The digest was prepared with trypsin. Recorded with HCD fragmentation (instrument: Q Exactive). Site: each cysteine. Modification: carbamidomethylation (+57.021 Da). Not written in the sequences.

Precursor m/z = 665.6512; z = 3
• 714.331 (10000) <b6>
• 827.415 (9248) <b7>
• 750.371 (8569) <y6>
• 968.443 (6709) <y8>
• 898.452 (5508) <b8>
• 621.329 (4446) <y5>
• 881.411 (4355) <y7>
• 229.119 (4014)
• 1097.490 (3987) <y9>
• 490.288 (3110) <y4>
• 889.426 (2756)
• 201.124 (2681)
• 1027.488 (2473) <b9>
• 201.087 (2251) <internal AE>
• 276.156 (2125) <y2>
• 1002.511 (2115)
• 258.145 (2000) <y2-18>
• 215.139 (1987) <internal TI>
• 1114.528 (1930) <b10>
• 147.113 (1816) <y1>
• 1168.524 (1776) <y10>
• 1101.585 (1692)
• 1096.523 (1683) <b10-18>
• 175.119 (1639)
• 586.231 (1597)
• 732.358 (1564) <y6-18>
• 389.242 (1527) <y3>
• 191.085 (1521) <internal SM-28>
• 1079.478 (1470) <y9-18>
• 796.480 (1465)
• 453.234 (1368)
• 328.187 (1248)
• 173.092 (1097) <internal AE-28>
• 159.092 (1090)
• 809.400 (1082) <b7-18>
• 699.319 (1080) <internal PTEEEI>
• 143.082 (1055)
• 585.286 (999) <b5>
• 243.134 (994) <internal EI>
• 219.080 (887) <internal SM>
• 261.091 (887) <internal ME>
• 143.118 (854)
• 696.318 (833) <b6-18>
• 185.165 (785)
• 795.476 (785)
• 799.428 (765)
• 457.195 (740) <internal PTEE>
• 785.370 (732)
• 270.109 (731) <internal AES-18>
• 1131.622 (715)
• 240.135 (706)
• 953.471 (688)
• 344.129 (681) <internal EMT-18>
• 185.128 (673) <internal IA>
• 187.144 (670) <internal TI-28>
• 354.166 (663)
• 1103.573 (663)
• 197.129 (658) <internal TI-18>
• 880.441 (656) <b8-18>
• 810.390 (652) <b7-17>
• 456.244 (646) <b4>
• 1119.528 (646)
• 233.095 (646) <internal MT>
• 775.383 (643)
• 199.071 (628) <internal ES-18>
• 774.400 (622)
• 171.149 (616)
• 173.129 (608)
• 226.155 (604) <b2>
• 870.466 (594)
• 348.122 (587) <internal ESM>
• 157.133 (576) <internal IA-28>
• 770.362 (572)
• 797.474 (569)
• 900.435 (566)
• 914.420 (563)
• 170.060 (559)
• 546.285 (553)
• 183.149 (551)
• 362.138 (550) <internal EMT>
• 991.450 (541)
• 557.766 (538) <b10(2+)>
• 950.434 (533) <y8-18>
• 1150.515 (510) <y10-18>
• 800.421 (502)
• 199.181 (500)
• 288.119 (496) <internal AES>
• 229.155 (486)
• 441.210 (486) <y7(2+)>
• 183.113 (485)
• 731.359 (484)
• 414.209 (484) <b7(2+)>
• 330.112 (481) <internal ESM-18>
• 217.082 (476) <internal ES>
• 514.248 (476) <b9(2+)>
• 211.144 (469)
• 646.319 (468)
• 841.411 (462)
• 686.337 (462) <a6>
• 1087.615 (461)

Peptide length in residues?
17 amino acid residues.

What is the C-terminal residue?
That is lysine (K).

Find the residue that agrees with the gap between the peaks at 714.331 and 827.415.
The gap equals 113.084 and corresponds to leucine or isoleucine (L/I), which has a residue mass of 113.084.

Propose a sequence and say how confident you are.
KPTEEEIAESMEMTIEK
Chance of being right: 99%

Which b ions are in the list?
b2, b4, b5, b6, b7, b8, b9 and b10.

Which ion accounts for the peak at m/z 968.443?
The identity of the m/z 968.443 peak is y8: the last 8 residues (SMEMTIEK), charge 1+.

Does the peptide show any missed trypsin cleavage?
No site was missed.